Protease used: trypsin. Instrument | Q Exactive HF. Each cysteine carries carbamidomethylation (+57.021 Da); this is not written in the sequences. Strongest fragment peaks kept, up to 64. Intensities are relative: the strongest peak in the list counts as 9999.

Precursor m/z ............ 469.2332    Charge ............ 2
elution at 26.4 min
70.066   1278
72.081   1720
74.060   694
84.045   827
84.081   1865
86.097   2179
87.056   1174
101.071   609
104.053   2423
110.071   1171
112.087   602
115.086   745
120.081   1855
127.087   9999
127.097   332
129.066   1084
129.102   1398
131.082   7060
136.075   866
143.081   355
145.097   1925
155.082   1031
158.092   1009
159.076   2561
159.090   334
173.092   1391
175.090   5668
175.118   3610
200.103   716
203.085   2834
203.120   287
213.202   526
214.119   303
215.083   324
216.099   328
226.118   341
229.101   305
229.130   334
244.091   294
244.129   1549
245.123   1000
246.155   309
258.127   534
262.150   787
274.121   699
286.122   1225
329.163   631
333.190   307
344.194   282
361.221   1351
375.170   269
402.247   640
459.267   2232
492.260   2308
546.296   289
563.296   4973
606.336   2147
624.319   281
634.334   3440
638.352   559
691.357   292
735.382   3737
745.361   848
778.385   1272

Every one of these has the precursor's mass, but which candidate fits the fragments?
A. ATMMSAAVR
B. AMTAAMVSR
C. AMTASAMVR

B fits best. Per candidate, the matched b and y ions number 3 for A, 9 for B and 6 for C.

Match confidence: high
Peak labels:
- y1 +R, 175.118
- y2 +S, 262.150
- y3 +V, 361.221
- y4 +M, 492.260
- y5 +A, 563.296
- y6 +A, 634.334
- y7 +T, 735.382
- b2 +AM, 203.085
- b4 +TA, 375.170
- y1-NH3, 158.092
- y2-NH3, 245.123
- y3-NH3, 344.194
- b3-H2O, 286.122
- a2, 175.090
- internal TAA-H2O, 226.118
- internal TAA, 244.129
- internal AAM, 274.121
- immonium V, 72.081
- immonium T, 74.060
- immonium M, 104.053
- immonium R-NH3, 112.087